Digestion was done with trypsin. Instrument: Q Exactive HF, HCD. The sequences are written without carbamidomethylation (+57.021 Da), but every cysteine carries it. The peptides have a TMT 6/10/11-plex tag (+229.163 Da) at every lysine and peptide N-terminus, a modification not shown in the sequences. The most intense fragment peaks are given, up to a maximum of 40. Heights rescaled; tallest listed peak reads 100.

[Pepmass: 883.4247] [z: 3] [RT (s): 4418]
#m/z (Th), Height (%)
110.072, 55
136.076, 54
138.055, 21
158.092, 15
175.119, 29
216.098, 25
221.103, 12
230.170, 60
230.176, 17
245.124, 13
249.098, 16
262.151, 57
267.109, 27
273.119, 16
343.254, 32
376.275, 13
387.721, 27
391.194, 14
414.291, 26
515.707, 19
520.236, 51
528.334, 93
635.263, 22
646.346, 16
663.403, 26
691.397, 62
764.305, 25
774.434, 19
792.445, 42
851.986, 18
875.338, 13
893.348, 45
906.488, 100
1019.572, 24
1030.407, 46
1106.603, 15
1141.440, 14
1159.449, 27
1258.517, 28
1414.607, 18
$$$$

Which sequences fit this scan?
LANYTNLSQGVVEHEEDEESR
How sure: very strong

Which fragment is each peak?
[(110.07, "imm(H)"), (136.08, "imm(Y)"), (158.09, "y1-NH3"), (175.12, "y1"), (216.10, "int. TN"), (230.17, "whole tag"), (245.12, "y2-NH3"), (249.10, "int. EH-H2O"), (262.15, "y2"), (267.11, "int. EH"), (273.12, "int. SQG"), (343.25, "b1"), (391.19, "y3"), (414.29, "b2"), (515.71, "y8(2+)"), (520.24, "y4"), (528.33, "b3"), (635.26, "y5"), (663.40, "a4"), (691.40, "b4"), (764.31, "y6"), (774.43, "b5-H2O"), (792.45, "b5"), (875.34, "y7-H2O"), (893.35, "y7"), (906.49, "b6"), (1019.57, "b7"), (1030.41, "y8"), (1106.60, "b8"), (1141.44, "y9-H2O"), (1159.45, "y9"), (1258.52, "y10"), (1414.61, "y12")]

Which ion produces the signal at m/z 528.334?
Ion: b3. m/z: 528.334. Corresponds to the first 3 residues (LAN), charge 1+.

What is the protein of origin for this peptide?
Solute carrier family 12 member 7 (SLC12A7, Q9Y666), residues 89 to 109.

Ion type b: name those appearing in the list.
b1, b2, b3, b4, b5, b6, b7 and b8.